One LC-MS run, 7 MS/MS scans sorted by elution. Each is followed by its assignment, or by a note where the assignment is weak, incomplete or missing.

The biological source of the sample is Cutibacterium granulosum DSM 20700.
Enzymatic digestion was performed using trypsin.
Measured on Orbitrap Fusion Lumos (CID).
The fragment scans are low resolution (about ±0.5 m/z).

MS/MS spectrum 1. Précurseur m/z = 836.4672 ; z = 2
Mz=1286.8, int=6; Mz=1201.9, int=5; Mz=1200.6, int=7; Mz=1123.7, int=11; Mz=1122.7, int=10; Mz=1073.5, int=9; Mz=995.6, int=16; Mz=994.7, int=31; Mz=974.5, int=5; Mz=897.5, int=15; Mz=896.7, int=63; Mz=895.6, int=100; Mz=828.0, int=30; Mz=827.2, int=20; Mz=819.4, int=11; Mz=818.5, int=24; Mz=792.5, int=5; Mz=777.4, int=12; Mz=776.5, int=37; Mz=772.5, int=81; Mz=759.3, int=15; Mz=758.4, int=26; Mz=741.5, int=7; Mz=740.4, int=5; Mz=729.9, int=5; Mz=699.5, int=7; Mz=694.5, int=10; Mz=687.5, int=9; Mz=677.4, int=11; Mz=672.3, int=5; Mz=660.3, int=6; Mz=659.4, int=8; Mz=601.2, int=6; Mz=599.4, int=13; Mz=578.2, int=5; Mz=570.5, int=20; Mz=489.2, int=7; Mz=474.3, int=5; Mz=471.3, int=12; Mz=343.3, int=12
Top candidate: VGGATYQVPVEVKPAR picked at isotope +1
Match probability: 98%
Peak identities:
Mz=1286.8, int=6, id=?; Mz=1201.9, int=5, id=?; Mz=1200.6, int=7, id=b12; Mz=1123.7, int=11, id=?; Mz=1122.7, int=10, id=y10; Mz=1073.5, int=9, id=?; Mz=995.6, int=16, id=y9 13C; Mz=994.7, int=31, id=y9; Mz=974.5, int=5, id=?; Mz=897.5, int=15, id=?; Mz=896.7, int=63, id=y8 13C; Mz=895.6, int=100, id=y8; Mz=828.0, int=30, id=?; Mz=827.2, int=20, id=precursor-H2O²⁺; Mz=819.4, int=11, id=?; Mz=818.5, int=24, id=?; Mz=792.5, int=5, id=?; Mz=777.4, int=12, id=b8 13C; Mz=776.5, int=37, id=b8; Mz=772.5, int=81, id=?; Mz=759.3, int=15, id=?; Mz=758.4, int=26, id=b8-H2O or y14²⁺; Mz=741.5, int=7, id=?; Mz=740.4, int=5, id=?; Mz=729.9, int=5, id=?; Mz=699.5, int=7, id=y6; Mz=694.5, int=10, id=?; Mz=687.5, int=9, id=?; Mz=677.4, int=11, id=b7; Mz=672.3, int=5, id=?; Mz=660.3, int=6, id=?; Mz=659.4, int=8, id=b7-H2O; Mz=601.2, int=6, id=?; Mz=599.4, int=13, id=?; Mz=578.2, int=5, id=?; Mz=570.5, int=20, id=y5; Mz=489.2, int=7, id=?; Mz=474.3, int=5, id=?; Mz=471.3, int=12, id=y4; Mz=343.3, int=12, id=y3

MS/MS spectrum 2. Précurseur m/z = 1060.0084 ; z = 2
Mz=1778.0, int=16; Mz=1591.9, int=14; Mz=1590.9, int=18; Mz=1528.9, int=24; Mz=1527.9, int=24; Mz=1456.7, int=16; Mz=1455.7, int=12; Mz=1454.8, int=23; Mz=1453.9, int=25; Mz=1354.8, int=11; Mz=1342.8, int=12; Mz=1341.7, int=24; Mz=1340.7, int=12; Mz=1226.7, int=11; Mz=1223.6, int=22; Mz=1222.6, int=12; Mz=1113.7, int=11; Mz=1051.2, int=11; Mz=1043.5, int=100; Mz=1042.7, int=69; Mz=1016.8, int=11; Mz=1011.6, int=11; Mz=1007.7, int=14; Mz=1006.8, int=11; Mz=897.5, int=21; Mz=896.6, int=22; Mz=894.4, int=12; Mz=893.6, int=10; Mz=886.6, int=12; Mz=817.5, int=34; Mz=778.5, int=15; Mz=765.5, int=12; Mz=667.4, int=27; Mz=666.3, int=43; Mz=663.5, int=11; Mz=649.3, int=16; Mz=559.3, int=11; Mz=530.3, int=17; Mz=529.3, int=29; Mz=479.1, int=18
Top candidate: AAQHALADDITDMVHGPEAR picked at isotope +1
Match probability: 99%
Peak identities:
Mz=1778.0, int=16, id=?; Mz=1591.9, int=14, id=?; Mz=1590.9, int=18, id=?; Mz=1528.9, int=24, id=?; Mz=1527.9, int=24, id=?; Mz=1456.7, int=16, id=?; Mz=1455.7, int=12, id=?; Mz=1454.8, int=23, id=?; Mz=1453.9, int=25, id=?; Mz=1354.8, int=11, id=?; Mz=1342.8, int=12, id=?; Mz=1341.7, int=24, id=?; Mz=1340.7, int=12, id=y12; Mz=1226.7, int=11, id=?; Mz=1223.6, int=22, id=?; Mz=1222.6, int=12, id=b12; Mz=1113.7, int=11, id=?; Mz=1051.2, int=11, id=?; Mz=1043.5, int=100, id=?; Mz=1042.7, int=69, id=?; Mz=1016.8, int=11, id=?; Mz=1011.6, int=11, id=y9; Mz=1007.7, int=14, id=?; Mz=1006.8, int=11, id=?; Mz=897.5, int=21, id=?; Mz=896.6, int=22, id=y8; Mz=894.4, int=12, id=?; Mz=893.6, int=10, id=b9; Mz=886.6, int=12, id=?; Mz=817.5, int=34, id=?; Mz=778.5, int=15, id=b8; Mz=765.5, int=12, id=y7; Mz=667.4, int=27, id=?; Mz=666.3, int=43, id=y6; Mz=663.5, int=11, id=b7; Mz=649.3, int=16, id=y6-NH3; Mz=559.3, int=11, id=?; Mz=530.3, int=17, id=?; Mz=529.3, int=29, id=y5; Mz=479.1, int=18, id=b5

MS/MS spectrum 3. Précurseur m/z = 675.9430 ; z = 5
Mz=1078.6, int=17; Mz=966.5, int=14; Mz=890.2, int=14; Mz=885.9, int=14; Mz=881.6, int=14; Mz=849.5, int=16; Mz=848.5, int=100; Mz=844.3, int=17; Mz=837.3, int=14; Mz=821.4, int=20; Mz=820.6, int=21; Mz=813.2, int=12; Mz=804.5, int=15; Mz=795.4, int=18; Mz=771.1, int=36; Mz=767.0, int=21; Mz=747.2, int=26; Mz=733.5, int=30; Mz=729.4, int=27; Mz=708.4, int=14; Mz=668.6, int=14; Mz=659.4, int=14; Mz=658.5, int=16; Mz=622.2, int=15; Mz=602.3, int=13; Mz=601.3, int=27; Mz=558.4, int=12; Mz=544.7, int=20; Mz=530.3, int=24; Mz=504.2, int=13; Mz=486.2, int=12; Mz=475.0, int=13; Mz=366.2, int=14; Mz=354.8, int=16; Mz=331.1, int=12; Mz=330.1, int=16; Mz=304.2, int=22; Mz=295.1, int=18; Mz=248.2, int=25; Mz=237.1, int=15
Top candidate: VHELNDEQLVALRDHIENNYQVEGDLRR picked at isotope +1
Match probability: 40%
Next best: VHELNDEQLVALRDHIENN(deam)YQVEGDLRR 15%; VHELNDEQLVALRDHIEN(deam)NYQVEGDLRR 10%; VHELNDEQ(deam)LVALRDHIENNYQVEGDLRR 5%
A deamidated peptide is hard to tell from a heavier isotope of the unmodified one.
Peak identities (best match):
Mz=1078.6, int=17, id=b9; Mz=966.5, int=14, id=?; Mz=890.2, int=14, id=?; Mz=885.9, int=14, id=b15²⁺; Mz=881.6, int=14, id=?; Mz=849.5, int=16, id=?; Mz=848.5, int=100, id=?; Mz=844.3, int=17, id=y7; Mz=837.3, int=14, id=b7; Mz=821.4, int=20, id=?; Mz=820.6, int=21, id=?; Mz=813.2, int=12, id=?; Mz=804.5, int=15, id=?; Mz=795.4, int=18, id=?; Mz=771.1, int=36, id=?; Mz=767.0, int=21, id=?; Mz=747.2, int=26, id=?; Mz=733.5, int=30, id=y18³⁺; Mz=729.4, int=27, id=?; Mz=708.4, int=14, id=b6; Mz=668.6, int=14, id=?; Mz=659.4, int=14, id=?; Mz=658.5, int=16, id=?; Mz=622.2, int=15, id=?; Mz=602.3, int=13, id=?; Mz=601.3, int=27, id=?; Mz=558.4, int=12, id=?; Mz=544.7, int=20, id=?; Mz=530.3, int=24, id=?; Mz=504.2, int=13, id=?; Mz=486.2, int=12, id=?; Mz=475.0, int=13, id=?; Mz=366.2, int=14, id=b3; Mz=354.8, int=16, id=b6²⁺; Mz=331.1, int=12, id=?; Mz=330.1, int=16, id=?; Mz=304.2, int=22, id=?; Mz=295.1, int=18, id=?; Mz=248.2, int=25, id=?; Mz=237.1, int=15, id=b2

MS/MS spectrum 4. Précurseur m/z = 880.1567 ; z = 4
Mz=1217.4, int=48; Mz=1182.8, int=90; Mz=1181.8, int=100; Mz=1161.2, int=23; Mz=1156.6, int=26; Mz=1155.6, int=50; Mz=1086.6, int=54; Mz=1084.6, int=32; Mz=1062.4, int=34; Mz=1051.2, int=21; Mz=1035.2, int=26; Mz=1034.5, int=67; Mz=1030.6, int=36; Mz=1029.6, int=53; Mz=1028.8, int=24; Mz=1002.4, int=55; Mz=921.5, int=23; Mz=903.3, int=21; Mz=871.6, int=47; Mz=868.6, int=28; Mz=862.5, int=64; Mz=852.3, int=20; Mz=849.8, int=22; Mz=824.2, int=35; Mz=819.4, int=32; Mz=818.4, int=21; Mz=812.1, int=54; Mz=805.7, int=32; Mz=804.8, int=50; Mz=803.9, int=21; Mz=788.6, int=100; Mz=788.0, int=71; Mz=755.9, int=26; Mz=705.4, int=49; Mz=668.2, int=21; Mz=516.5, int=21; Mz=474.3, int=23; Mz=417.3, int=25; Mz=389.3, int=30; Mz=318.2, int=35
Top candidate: IFGVC(cam)TNEYAPFDGTVVHVEHGC(cam)GGHSDVVEK picked at isotope +1
Match probability: 90%
Peak identities:
Mz=1217.4, int=48, id=y23²⁺; Mz=1182.8, int=90, id=?; Mz=1181.8, int=100, id=y22²⁺; Mz=1161.2, int=23, id=?; Mz=1156.6, int=26, id=b10 13C; Mz=1155.6, int=50, id=b10; Mz=1086.6, int=54, id=y30³⁺; Mz=1084.6, int=32, id=b9; Mz=1062.4, int=34, id=?; Mz=1051.2, int=21, id=?; Mz=1035.2, int=26, id=?; Mz=1034.5, int=67, id=y28³⁺; Mz=1030.6, int=36, id=?; Mz=1029.6, int=53, id=?; Mz=1028.8, int=24, id=?; Mz=1002.4, int=55, id=y19²⁺; Mz=921.5, int=23, id=b8; Mz=903.3, int=21, id=b8-H2O or y25-H2O³⁺; Mz=871.6, int=47, id=?; Mz=868.6, int=28, id=?; Mz=862.5, int=64, id=?; Mz=852.3, int=20, id=y8-H2O; Mz=849.8, int=22, id=?; Mz=824.2, int=35, id=?; Mz=819.4, int=32, id=?; Mz=818.4, int=21, id=?; Mz=812.1, int=54, id=y23³⁺; Mz=805.7, int=32, id=?; Mz=804.8, int=50, id=?; Mz=803.9, int=21, id=?; Mz=788.6, int=100, id=?; Mz=788.0, int=71, id=?; Mz=755.9, int=26, id=?; Mz=705.4, int=49, id=?; Mz=668.2, int=21, id=?; Mz=516.5, int=21, id=?; Mz=474.3, int=23, id=y4; Mz=417.3, int=25, id=b4; Mz=389.3, int=30, id=a4; Mz=318.2, int=35, id=b3

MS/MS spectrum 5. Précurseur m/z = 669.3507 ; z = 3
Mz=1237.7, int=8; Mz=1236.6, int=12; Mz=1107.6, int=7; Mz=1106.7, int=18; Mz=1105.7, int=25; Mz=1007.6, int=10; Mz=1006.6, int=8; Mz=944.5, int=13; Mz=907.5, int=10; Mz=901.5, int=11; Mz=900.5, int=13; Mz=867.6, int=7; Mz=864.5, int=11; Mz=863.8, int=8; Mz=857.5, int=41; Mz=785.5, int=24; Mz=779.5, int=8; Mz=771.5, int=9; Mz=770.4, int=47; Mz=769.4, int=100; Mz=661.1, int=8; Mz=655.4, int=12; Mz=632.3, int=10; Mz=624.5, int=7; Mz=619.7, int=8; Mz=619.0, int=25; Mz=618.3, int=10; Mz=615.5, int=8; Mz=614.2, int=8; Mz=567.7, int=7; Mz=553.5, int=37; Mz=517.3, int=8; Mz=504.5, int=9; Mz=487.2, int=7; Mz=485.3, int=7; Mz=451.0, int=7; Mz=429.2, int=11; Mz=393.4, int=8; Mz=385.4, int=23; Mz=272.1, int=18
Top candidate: VFQAAYVGAVVMPGGASQPR picked at isotope +1
Match probability: 90%
Peak identities:
Mz=1237.7, int=8, id=b12 13C; Mz=1236.6, int=12, id=b12; Mz=1107.6, int=7, id=?; Mz=1106.7, int=18, id=b11 13C; Mz=1105.7, int=25, id=b11; Mz=1007.6, int=10, id=?; Mz=1006.6, int=8, id=b10; Mz=944.5, int=13, id=y19-H2O²⁺; Mz=907.5, int=10, id=b9; Mz=901.5, int=11, id=?; Mz=900.5, int=13, id=y9; Mz=867.6, int=7, id=b18²⁺; Mz=864.5, int=11, id=?; Mz=863.8, int=8, id=?; Mz=857.5, int=41, id=?; Mz=785.5, int=24, id=?; Mz=779.5, int=8, id=b7; Mz=771.5, int=9, id=?; Mz=770.4, int=47, id=y8 13C; Mz=769.4, int=100, id=y8; Mz=661.1, int=8, id=?; Mz=655.4, int=12, id=?; Mz=632.3, int=10, id=?; Mz=624.5, int=7, id=?; Mz=619.7, int=8, id=?; Mz=619.0, int=25, id=b12²⁺; Mz=618.3, int=10, id=?; Mz=615.5, int=8, id=y6; Mz=614.2, int=8, id=y13²⁺; Mz=567.7, int=7, id=?; Mz=553.5, int=37, id=b11²⁺; Mz=517.3, int=8, id=b5; Mz=504.5, int=9, id=?; Mz=487.2, int=7, id=y4; Mz=485.3, int=7, id=?; Mz=451.0, int=7, id=y9²⁺; Mz=429.2, int=11, id=b4-NH3; Mz=393.4, int=8, id=?; Mz=385.4, int=23, id=y8²⁺; Mz=272.1, int=18, id=y2

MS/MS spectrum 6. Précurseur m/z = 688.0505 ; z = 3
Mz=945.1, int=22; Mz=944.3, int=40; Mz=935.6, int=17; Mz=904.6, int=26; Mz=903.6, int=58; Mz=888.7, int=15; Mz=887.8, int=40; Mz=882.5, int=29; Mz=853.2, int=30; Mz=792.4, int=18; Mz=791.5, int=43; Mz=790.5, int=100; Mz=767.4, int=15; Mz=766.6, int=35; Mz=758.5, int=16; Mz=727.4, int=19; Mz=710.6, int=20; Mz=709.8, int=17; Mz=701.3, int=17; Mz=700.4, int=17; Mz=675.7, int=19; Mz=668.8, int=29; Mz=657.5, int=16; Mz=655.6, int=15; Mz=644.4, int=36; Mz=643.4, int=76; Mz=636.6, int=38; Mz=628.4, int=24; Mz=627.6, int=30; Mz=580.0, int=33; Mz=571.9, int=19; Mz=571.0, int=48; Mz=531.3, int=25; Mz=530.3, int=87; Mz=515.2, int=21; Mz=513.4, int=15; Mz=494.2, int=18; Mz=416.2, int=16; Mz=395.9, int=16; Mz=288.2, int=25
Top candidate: KMAGALNAAGTTAIFINQLR picked at isotope +1
Match probability: 85%
Peak identities:
Mz=945.1, int=22, id=?; Mz=944.3, int=40, id=b19²⁺; Mz=935.6, int=17, id=?; Mz=904.6, int=26, id=y7 13C; Mz=903.6, int=58, id=y7; Mz=888.7, int=15, id=?; Mz=887.8, int=40, id=b18²⁺; Mz=882.5, int=29, id=?; Mz=853.2, int=30, id=?; Mz=792.4, int=18, id=?; Mz=791.5, int=43, id=y6 13C; Mz=790.5, int=100, id=y6; Mz=767.4, int=15, id=?; Mz=766.6, int=35, id=b16²⁺; Mz=758.5, int=16, id=?; Mz=727.4, int=19, id=?; Mz=710.6, int=20, id=?; Mz=709.8, int=17, id=b15²⁺; Mz=701.3, int=17, id=?; Mz=700.4, int=17, id=?; Mz=675.7, int=19, id=?; Mz=668.8, int=29, id=?; Mz=657.5, int=16, id=?; Mz=655.6, int=15, id=?; Mz=644.4, int=36, id=y5 13C; Mz=643.4, int=76, id=y5; Mz=636.6, int=38, id=b14²⁺; Mz=628.4, int=24, id=?; Mz=627.6, int=30, id=b14-H2O²⁺; Mz=580.0, int=33, id=b13²⁺; Mz=571.9, int=19, id=?; Mz=571.0, int=48, id=b13-H2O²⁺; Mz=531.3, int=25, id=y4 13C; Mz=530.3, int=87, id=y4; Mz=515.2, int=21, id=?; Mz=513.4, int=15, id=?; Mz=494.2, int=18, id=b11²⁺; Mz=416.2, int=16, id=y3; Mz=395.9, int=16, id=y6²⁺; Mz=288.2, int=25, id=y2

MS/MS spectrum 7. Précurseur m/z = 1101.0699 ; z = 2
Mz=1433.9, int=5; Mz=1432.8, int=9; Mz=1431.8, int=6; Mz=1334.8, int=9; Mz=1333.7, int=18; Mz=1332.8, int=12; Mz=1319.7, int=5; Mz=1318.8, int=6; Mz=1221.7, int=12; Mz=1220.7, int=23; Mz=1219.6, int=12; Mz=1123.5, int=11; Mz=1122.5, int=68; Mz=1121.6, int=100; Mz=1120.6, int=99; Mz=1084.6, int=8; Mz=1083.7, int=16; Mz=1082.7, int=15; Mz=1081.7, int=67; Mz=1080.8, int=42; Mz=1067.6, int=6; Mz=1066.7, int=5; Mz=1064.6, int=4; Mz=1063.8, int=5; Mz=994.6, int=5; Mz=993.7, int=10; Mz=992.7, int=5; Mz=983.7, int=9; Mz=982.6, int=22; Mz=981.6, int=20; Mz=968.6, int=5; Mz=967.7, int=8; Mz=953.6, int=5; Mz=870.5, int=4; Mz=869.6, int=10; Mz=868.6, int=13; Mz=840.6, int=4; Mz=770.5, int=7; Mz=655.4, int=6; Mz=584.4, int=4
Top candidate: ILQEADVVLVPSTEASAGGMGR picked at isotope +1
Match probability: 55%
Peak identities:
Mz=1433.9, int=5, id=?; Mz=1432.8, int=9, id=?; Mz=1431.8, int=6, id=y15; Mz=1334.8, int=9, id=?; Mz=1333.7, int=18, id=?; Mz=1332.8, int=12, id=y14; Mz=1319.7, int=5, id=?; Mz=1318.8, int=6, id=?; Mz=1221.7, int=12, id=?; Mz=1220.7, int=23, id=?; Mz=1219.6, int=12, id=y13; Mz=1123.5, int=11, id=?; Mz=1122.5, int=68, id=?; Mz=1121.6, int=100, id=?; Mz=1120.6, int=99, id=y12; Mz=1084.6, int=8, id=?; Mz=1083.7, int=16, id=?; Mz=1082.7, int=15, id=?; Mz=1081.7, int=67, id=?; Mz=1080.8, int=42, id=b10; Mz=1067.6, int=6, id=?; Mz=1066.7, int=5, id=?; Mz=1064.6, int=4, id=b10-NH3 13C; Mz=1063.8, int=5, id=b10-NH3; Mz=994.6, int=5, id=?; Mz=993.7, int=10, id=?; Mz=992.7, int=5, id=?; Mz=983.7, int=9, id=?; Mz=982.6, int=22, id=?; Mz=981.6, int=20, id=b9; Mz=968.6, int=5, id=?; Mz=967.7, int=8, id=?; Mz=953.6, int=5, id=a9; Mz=870.5, int=4, id=?; Mz=869.6, int=10, id=?; Mz=868.6, int=13, id=b8; Mz=840.6, int=4, id=a8; Mz=770.5, int=7, id=?; Mz=655.4, int=6, id=?; Mz=584.4, int=4, id=?